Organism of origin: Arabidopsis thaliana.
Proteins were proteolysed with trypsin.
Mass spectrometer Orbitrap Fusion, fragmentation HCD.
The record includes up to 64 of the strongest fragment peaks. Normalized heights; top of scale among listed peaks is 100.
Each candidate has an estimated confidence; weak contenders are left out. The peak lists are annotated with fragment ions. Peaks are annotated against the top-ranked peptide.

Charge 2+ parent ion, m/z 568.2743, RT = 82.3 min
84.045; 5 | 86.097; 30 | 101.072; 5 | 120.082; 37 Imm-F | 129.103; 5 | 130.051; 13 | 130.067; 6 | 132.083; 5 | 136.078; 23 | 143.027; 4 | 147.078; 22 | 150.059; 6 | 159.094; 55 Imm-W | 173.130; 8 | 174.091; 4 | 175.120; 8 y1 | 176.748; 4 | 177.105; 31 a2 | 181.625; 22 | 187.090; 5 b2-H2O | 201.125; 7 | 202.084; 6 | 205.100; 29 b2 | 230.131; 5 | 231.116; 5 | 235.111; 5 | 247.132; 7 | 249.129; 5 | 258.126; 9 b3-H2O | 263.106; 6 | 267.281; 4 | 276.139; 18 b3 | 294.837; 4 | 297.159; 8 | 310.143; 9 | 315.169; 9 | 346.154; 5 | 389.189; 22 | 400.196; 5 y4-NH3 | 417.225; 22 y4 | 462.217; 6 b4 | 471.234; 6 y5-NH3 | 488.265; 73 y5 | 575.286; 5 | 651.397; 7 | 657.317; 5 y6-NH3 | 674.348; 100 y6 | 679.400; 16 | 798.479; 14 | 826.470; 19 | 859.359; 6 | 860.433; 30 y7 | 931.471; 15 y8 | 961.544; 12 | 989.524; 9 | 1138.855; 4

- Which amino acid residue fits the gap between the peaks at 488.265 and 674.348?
  The gap is 186.083, which matches tryptophan (W), residue mass 186.079.

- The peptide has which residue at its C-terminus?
  Residue: arginine (R).

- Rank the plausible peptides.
  * GFAWWAGNAR | 99%

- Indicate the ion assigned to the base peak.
  m/z 674.348 represents y6, namely the last 6 residues (WAGNAR), charge 1+.

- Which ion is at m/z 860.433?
  m/z 860.433 is due to y7, that is, the last 7 residues (WWAGNAR), charge 1+.

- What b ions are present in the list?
  b2, b3 and b4.

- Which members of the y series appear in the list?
  y1, y4, y5, y6, y7 and y8.